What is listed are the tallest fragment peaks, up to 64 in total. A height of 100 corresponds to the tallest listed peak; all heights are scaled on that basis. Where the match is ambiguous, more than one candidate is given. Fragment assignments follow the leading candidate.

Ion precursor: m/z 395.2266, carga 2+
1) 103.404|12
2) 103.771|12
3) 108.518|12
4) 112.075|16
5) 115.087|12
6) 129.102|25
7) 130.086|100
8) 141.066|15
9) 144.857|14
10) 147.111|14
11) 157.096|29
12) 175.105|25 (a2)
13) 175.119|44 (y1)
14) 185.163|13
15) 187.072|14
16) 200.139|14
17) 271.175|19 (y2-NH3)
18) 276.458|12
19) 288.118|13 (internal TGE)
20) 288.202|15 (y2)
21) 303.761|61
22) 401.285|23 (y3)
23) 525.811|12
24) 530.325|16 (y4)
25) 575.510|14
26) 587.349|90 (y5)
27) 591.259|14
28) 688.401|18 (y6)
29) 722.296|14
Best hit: TTGELIR
Estimated probability: 0.99
Modifications: none | Share of listed intensity explained: 38% | Cleavages seen: 6 of 6 | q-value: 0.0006 | Taxon: Drosophila melanogaster | Precursor neutral mass: 788.439 Da | Stretches of unproven order: none

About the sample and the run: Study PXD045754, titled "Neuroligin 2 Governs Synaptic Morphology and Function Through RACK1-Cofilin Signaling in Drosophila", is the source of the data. Biological source: Drosophila melanogaster. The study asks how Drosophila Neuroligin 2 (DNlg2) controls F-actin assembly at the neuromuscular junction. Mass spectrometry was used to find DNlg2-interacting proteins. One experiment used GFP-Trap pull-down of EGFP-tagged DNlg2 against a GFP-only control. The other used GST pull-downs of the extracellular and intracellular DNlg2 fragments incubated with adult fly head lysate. Pull-down of protein complexes from Drosophila adult head lysates with GFP-Trap agarose or GST antibody plus Protein A/G agarose; trypsin digestion; LC-MS/MS on Q Exactive; searched against UniProt Drosophila proteins. Sample details: extract: affinity pull-down. Proteins were subjected to digestion with trypsin. These are HCD spectra acquired on Q Exactive.